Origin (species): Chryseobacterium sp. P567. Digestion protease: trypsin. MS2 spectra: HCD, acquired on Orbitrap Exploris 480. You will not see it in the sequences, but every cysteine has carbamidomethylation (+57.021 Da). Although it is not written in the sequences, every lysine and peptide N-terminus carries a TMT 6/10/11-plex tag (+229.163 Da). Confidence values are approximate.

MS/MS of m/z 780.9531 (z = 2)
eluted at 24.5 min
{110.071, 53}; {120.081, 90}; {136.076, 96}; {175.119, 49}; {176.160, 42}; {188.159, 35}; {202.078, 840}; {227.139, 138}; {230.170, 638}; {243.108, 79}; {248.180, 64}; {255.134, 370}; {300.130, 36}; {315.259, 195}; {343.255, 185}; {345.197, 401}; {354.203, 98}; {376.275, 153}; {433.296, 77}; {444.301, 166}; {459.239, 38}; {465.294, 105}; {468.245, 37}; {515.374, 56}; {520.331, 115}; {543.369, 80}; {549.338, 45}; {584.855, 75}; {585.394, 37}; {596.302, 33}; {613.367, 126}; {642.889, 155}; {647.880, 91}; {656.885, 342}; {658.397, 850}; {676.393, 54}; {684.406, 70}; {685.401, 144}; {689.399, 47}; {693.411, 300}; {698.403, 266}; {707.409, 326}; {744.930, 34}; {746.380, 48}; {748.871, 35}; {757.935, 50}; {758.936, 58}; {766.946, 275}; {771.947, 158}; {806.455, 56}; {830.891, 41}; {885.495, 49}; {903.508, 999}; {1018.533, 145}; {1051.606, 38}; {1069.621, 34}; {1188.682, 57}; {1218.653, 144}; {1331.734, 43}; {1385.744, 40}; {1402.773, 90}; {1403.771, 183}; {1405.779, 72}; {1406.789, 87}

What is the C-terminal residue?
Lysine [K].

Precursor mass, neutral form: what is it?
In daltons, 1559.892, from (m/z − 1.00728) × 2.

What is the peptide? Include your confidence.
ITVDPGTQSGK, probability 0.99

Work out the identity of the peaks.
mz,ion
903.508,y7
658.397,b4
230.170,whole tag
315.259,a1
343.255,b1
444.301,b2
771.947,prec-H2O++
376.275,y1
1018.533,y8
1218.653,y10
520.331,y3
543.369,b3
433.296,y2
806.455,y6
515.374,a3
885.495,y7-H2O

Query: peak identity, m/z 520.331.
mz=520.331; ion=y3; description=the last 3 residues (SGK), charge 1+

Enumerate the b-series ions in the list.
b1, b2, b3 and b4.

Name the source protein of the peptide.
Chaperone protein DnaJ (dnaJ, A0A1Z3VXR9, Chryseobacterium indologenes), residues 293 to 303.